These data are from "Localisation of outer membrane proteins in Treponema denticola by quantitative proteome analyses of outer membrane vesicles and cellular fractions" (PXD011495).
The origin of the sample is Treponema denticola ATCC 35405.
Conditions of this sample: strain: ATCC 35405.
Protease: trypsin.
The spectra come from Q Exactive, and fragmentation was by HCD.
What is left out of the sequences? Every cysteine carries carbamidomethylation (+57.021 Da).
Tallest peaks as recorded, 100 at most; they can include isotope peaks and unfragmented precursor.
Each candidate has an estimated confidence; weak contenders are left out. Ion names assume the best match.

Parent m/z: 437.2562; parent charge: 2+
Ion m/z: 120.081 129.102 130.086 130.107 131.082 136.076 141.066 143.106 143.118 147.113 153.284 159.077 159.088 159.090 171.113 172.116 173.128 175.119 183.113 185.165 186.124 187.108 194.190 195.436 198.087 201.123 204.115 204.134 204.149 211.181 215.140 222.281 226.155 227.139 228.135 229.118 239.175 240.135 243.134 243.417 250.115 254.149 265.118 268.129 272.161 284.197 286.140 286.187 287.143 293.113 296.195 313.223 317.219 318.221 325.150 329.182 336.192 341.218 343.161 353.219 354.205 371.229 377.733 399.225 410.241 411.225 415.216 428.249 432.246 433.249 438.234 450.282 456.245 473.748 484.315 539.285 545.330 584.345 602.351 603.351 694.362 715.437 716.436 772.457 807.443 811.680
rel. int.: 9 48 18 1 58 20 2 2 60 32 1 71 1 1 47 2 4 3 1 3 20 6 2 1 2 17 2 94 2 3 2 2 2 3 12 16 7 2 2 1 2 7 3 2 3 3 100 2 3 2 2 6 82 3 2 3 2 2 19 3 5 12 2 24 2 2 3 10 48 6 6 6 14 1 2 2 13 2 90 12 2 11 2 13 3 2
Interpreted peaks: int(GID) at 286.140, y2 at 204.134, y6 at 602.351, y3 at 317.219, b2 at 159.077, int(GL-CO) at 143.118, a2 at 131.082, y4 at 432.246, y1-H2O at 129.102, int(GL) at 171.113, y1 at 147.113, int(LGID) at 399.225, y2-H2O at 186.124, y1-NH3 at 130.086, int(ID-CO) at 201.123, int(ID) at 229.118, y5 at 545.330, y8 at 772.457, int(GLG) at 228.135, y6 M+1 at 603.351, y7 at 715.437, prec-H2O++ at 428.249, b3-H2O at 254.149, y4 M+1 at 433.249, y2-NH3 at 187.108, int(GID) M+1 at 287.143, y3 M+1 at 318.221, int(LGI) at 284.197, y4-NH3 at 415.216, b3 at 272.161, b4 at 329.182, y7 M+1 at 716.436, y6-H2O at 584.345, b2-H2O at 141.066, int(GLGI) at 341.218, b6-H2O at 539.285, int(GL) M+1 at 172.116, y1-H2O M+1 at 130.107
Rank 1: TGLGIDLGK, 99%
Modified residues: none
Chemical formula: C38H68N10O13
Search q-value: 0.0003
Order not shown by the fragments: none